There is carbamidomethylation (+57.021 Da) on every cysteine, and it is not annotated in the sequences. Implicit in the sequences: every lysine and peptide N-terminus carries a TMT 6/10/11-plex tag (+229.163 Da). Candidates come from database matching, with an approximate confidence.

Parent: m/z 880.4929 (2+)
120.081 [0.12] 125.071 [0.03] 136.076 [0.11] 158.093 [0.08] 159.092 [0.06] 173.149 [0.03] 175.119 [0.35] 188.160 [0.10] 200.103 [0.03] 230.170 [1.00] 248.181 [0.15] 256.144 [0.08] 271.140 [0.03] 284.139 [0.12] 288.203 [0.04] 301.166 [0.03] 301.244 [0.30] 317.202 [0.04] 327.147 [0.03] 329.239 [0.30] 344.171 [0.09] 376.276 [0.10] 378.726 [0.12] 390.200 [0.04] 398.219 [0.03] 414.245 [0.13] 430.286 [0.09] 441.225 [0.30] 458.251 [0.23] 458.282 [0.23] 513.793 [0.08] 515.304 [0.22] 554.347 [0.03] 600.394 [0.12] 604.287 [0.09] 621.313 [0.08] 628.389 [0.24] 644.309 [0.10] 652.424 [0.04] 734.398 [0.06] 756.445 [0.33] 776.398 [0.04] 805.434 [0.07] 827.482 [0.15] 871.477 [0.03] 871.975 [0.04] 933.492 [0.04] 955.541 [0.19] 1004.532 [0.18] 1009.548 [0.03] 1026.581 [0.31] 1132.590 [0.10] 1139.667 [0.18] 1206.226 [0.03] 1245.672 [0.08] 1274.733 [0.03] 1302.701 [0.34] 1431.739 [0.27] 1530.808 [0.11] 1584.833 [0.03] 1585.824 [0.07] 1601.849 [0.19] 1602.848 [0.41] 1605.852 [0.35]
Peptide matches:
  VEGLQAQALYPWR: 90%
Elemental formula: C79[13C]4H127N20[15N]O21
Monoisotopic mass: 1758.9620 Da
Precursor error: +5.3 ppm
Matched intensity: 69%
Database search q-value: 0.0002
Protein match: Intersectin-1 (ITSN1, Q15811)
Residues: 913-925
Organism: Homo sapiens
Measured neutral mass: 1758.971 Da
Ions assigned:
120.081 [0.12] [?] 125.071 [0.03] [?] 136.076 [0.11] [immonium Y] 158.093 [0.08] [y1-NH3] 159.092 [0.06] [immonium W] 173.149 [0.03] [?] 175.119 [0.35] [y1] 188.160 [0.10] [?] 200.103 [0.03] [internal-QA] 230.170 [1.00] [intact tag] 248.181 [0.15] [?] 256.144 [0.08] [internal-PW-CO] 271.140 [0.03] [internal-AQA] 284.139 [0.12] [internal-PW] 288.203 [0.04] [?] 301.166 [0.03] [?] 301.244 [0.30] [a1] 317.202 [0.04] [?] 327.147 [0.03] [?] 329.239 [0.30] [b1] 344.171 [0.09] [y2-NH3] 376.276 [0.10] [?] 378.726 [0.12] [?] 390.200 [0.04] [?] 398.219 [0.03] [?] 414.245 [0.13] [?] 430.286 [0.09] [a2] 441.225 [0.30] [y3-NH3] 458.251 [0.23] [y3] 458.282 [0.23] [b2] 513.793 [0.08] [?] 515.304 [0.22] [b3] 554.347 [0.03] [?] 600.394 [0.12] [a4] 604.287 [0.09] [y4-NH3] 621.313 [0.08] [y4] 628.389 [0.24] [b4] 644.309 [0.10] [?] 652.424 [0.04] [?] 734.398 [0.06] [y5] 756.445 [0.33] [b5] 776.398 [0.04] [?] 805.434 [0.07] [y6] 827.482 [0.15] [b6] 871.477 [0.03] [prec-H2O++] 871.975 [0.04] [prec-NH3++] 933.492 [0.04] [y7] 955.541 [0.19] [b7] 1004.532 [0.18] [y8] 1009.548 [0.03] [b8-NH3] 1026.581 [0.31] [b8] 1132.590 [0.10] [y9] 1139.667 [0.18] [b9] 1206.226 [0.03] [?] 1245.672 [0.08] [y10] 1274.733 [0.03] [?] 1302.701 [0.34] [?] 1431.739 [0.27] [y12] 1530.808 [0.11] [?] 1584.833 [0.03] [?] 1585.824 [0.07] [?] 1601.849 [0.19] [?] 1602.848 [0.41] [?] 1605.852 [0.35] [?]

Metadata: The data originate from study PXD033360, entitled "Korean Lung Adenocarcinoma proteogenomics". Source organism: Homo sapiens. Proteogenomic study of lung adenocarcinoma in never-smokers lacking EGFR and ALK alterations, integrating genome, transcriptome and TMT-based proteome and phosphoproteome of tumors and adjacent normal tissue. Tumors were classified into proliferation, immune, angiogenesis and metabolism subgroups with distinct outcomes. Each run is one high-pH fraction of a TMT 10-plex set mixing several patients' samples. Conditions of this sample: material: lung tissue; clinical group: never-smoker lung adenocarcinoma without EGFR or ALK alteration; extract: tryptic peptides, high-pH reversed-phase fraction, global proteome; fraction: 10. Protein digestion was performed with trypsin. Recorded with HCD fragmentation (instrument: Q Exactive).